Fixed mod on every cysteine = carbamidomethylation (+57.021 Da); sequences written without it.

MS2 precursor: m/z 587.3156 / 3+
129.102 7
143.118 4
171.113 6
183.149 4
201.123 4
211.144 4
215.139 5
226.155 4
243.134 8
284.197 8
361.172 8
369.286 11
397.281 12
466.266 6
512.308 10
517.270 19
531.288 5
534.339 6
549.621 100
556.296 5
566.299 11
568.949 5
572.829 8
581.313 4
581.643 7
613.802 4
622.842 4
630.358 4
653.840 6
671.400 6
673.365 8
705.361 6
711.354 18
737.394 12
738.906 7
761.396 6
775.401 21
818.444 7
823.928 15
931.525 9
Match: IPKDFTCNLHVLFR (prob. 90%)
PTMs: only the fixed ones; Monoisotopic mass: 1758.9239 Da; Precursor mass error: +0.6 ppm; Matched intensity: 53%; Bond coverage: 6 of 13; Order not fixed by the main ion series: F5-L9, V11-R14
Labelled peaks:
129.102 7 n/a
143.118 4 n/a
171.113 6 n/a
183.149 4 a2
201.123 4 n/a
211.144 4 b2
215.139 5 n/a
226.155 4 n/a
243.134 8 n/a
284.197 8 n/a
361.172 8 n/a
369.286 11 n/a
397.281 12 n/a
466.266 6 n/a
512.308 10 n/a
517.270 19 y12(3+)
531.288 5 n/a
534.339 6 y4
549.621 100 y13(3+)
556.296 5 n/a
566.299 11 n/a
568.949 5 n/a
572.829 8 n/a
581.313 4 prec-18(3+)
581.643 7 prec-17(3+)
613.802 4 b10(2+)
622.842 4 n/a
630.358 4 n/a
653.840 6 y10(2+)
671.400 6 y5
673.365 8 n/a
705.361 6 n/a
711.354 18 y11(2+)
737.394 12 n/a
738.906 7 n/a
761.396 6 n/a
775.401 21 y12(2+)
818.444 7 n/a
823.928 15 y13(2+)
931.525 9 n/a

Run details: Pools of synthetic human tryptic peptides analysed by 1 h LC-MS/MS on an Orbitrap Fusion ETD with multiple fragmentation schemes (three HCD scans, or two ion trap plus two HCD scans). Experimental condition: run type: standard. For these spectra the fragmentation method was HCD. These are synthetic peptides, not a digest.